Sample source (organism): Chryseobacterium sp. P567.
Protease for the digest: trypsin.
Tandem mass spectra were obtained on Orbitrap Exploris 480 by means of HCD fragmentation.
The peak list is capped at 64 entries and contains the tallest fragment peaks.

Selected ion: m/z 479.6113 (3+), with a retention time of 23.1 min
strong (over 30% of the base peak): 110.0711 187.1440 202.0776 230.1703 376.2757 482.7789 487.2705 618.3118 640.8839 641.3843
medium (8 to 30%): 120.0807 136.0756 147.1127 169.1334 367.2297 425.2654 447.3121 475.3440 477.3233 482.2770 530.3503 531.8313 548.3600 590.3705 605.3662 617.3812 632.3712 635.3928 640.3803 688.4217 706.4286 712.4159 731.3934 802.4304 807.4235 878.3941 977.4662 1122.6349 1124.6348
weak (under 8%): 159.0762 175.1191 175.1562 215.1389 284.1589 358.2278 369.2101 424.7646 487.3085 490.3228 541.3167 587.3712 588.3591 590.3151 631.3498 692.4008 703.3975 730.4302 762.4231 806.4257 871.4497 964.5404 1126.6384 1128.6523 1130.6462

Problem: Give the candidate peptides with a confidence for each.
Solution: (+229.16)-QEMIASATK(+229.16) [near certain, 99%]

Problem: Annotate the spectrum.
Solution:
whole tag	230.17
b1	358.23
y1	376.28
y2	477.32
b2	487.27
y3-H2O	530.35
y3	548.36
a3	590.32
y4-H2O	617.38
b3	618.31
y4	635.39
y5-H2O	688.42
a4	703.40
y5	706.43
b4	731.39
b5	802.43
b6-H2O	871.45

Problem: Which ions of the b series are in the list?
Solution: b1, b2, b3, b4 and b5.